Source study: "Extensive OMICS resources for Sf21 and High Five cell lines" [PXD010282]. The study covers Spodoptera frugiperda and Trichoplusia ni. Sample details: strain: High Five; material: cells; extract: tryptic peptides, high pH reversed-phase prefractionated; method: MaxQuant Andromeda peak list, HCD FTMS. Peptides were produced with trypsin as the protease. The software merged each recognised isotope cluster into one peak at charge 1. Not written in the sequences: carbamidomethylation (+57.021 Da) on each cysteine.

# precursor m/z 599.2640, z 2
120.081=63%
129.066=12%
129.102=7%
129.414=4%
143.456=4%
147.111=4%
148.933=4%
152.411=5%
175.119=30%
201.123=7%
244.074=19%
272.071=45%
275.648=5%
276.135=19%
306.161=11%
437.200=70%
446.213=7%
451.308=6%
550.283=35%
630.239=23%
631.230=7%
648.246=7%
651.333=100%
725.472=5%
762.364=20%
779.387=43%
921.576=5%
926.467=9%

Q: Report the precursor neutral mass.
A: Taking the proton mass 1.00728 off the m/z and then multiplying by 2 gives 1196.513 Da.

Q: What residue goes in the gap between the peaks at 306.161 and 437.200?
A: The peaks are 131.039 apart, matching methionine (M) with residue mass 131.040.

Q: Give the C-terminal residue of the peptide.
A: That is arginine (R).

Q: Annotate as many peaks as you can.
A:
- y1 +R, 175.119
- y2 +M, 306.161
- y3 +M, 437.200
- y4 +I, 550.283
- y4++, 275.648
- y5 +T, 651.333
- y6 +Q, 779.387
- y7 +F, 926.467
- b2 +[Gln->pyro-Glu]-QC, 272.071
- b5 +FQT, 648.246
- y6-NH3, 762.364
- b5-H2O, 630.239
- a2, 244.074
- internal FQ, 276.135
- imm F, 120.081

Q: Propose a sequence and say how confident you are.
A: [Gln->pyro-Glu]-QCFQTIMMR (firm, 99%)